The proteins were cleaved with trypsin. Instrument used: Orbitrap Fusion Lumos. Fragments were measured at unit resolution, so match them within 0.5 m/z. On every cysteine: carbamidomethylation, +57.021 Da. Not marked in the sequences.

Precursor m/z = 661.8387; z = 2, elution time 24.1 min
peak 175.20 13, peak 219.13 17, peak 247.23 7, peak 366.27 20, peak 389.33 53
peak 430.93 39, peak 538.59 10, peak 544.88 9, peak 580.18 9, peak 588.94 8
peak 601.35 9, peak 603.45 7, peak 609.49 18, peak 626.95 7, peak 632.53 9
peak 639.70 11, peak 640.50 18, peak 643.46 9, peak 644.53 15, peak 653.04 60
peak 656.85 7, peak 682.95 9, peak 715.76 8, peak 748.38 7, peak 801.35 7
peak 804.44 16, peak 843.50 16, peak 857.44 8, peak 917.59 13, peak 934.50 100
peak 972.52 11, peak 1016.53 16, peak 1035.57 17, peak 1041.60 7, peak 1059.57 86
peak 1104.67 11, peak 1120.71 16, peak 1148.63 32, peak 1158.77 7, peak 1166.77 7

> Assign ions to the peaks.
y1 +R (175.20), y3 +TL (389.33), y7^2 (430.93), b2 +FV (247.23), b6 (748.38), b8 +AD (934.50), b9 +T (1035.57), b10 +L (1148.63), y7-NH3 (843.50), y8-NH3 (972.52), y9-NH3 (1059.57), y10-NH3 (1158.77), b7-H2O (801.35), a2 (219.13), precursor-H2O^2 (653.04)

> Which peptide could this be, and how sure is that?
FVSEERADTLR [0.99]

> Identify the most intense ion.
For m/z 934.50, the assignment is b8: the first 8 residues (FVSEERAD), charge 1+.

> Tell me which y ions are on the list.
y1, y3 and y7.

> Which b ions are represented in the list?
b2, b6, b8, b9 and b10.